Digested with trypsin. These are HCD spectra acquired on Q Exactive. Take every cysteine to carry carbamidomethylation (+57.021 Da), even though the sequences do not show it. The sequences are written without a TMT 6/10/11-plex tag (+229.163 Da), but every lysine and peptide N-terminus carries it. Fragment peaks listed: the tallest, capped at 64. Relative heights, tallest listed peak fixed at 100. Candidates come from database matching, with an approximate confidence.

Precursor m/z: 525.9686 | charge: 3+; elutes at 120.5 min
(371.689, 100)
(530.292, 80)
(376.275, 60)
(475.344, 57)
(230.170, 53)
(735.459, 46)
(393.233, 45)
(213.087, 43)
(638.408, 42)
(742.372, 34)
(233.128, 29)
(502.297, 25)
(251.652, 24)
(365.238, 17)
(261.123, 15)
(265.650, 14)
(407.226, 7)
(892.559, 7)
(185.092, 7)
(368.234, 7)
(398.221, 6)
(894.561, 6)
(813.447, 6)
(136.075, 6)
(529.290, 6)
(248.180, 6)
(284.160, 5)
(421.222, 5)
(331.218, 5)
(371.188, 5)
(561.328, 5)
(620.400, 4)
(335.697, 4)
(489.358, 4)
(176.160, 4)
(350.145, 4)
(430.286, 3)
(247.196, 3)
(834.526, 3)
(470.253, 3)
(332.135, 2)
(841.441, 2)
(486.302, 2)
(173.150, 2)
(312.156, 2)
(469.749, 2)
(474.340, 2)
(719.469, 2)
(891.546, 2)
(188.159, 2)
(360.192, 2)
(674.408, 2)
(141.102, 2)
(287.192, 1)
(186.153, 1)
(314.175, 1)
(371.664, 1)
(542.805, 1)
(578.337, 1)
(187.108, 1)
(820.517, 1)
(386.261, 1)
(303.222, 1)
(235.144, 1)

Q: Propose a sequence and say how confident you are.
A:
- YHPDVPYVK (0.99)

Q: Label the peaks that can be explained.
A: 376.275 y1+ +K, 475.344 y2+ +V, 638.408 y3+ +Y, 735.459 y4+ +P, 368.234 y4++, 834.526 y5+ +V, 393.233 b1+ +Y, 530.292 b2+ +H, 265.650 b2++, 314.175 b3++ +P, 742.372 b4+ +D, 371.689 b4++, 841.441 b5+ +V, 421.222 b5++, 469.749 b6++ +P, 620.400 y3-H2O+, 365.238 a1+, 502.297 a2+, 813.447 a5+, 185.092 internal-PD-CO, 213.087 internal-PD, 233.128 internal-PY-CO, 261.123 internal-PY, 312.156 internal-PDV, 350.145 internal-HPD, 360.192 internal-VPY, 136.075 Imm-Y, 230.170 tag ion

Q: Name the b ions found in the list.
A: b1, b2, b3, b4, b5 and b6.

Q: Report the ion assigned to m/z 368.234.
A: At m/z 368.234: y4++, corresponding to the last 4 residues (PYVK), charge 2+.